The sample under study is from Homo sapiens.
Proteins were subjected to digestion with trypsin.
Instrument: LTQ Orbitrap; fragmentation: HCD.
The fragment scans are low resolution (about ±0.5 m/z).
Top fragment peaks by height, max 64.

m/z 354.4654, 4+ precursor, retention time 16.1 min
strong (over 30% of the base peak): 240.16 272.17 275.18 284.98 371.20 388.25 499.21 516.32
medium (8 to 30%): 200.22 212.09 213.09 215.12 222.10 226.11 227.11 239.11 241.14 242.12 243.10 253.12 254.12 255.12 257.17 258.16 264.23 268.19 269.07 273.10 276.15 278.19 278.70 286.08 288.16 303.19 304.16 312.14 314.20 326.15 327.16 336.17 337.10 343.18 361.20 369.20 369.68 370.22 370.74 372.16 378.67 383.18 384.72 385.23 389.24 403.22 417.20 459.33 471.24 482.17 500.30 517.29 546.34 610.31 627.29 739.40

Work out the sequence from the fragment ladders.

The precursor ion (m/z 354.4654, charge 4+) has a neutral mass of 1413.832 Da.

y-ion series, C-terminus onward, starting at 19.018 (water plus a proton):
y2 275.18: +256.16 = a gap consistent with K/Q + K/Q
y3 388.25: +113.07 = L/I
y4 459.33: +71.08 = A
y5 546.34: +87.01 = S
Mass difference, last y ion to MH+: 868.50 = residues not identified by this step

b-ion series, N-terminus onward, starting at 1.007 (a proton):
b2 272.17: +271.16 = a gap that fits D + R (order open)
b3 371.20: +99.03 = V
b4 499.21: +128.01 = K/Q
b5 627.29: +128.08 = K/Q

b 627.29 plus y 546.34 differs from the neutral mass plus two protons by 242.22 = a gap that fits E + L/I, or K/Q + N (order open)

What the steps support is [271.16 Da]V(K/Q)(K/Q)[242.22 Da]SAL[256.16 Da]; they leave the rest open. L is written for L/I.

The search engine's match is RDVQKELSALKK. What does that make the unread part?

RD weighs 271.128, for the gap of 271.16.
EL weighs 242.127, for the gap of 242.22.
KK weighs 256.190, for the gap of 256.16.
The whole peptide comes to 1413.830 Da, against 1413.832 measured.

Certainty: 0.99
Fragment annotation:
b2: 272.17
y3: 388.25
b4: 499.21
b3: 371.20
y2: 275.18
y5: 546.34
b2-17: 255.12
b6^2: 378.67
b4 iso1: 500.30
b2-18: 254.12
y4: 459.33
y2-18: 257.17
b5: 627.29
b5-17: 610.31
b4-17: 482.17
b3 iso1: 372.16
y3 iso1: 389.24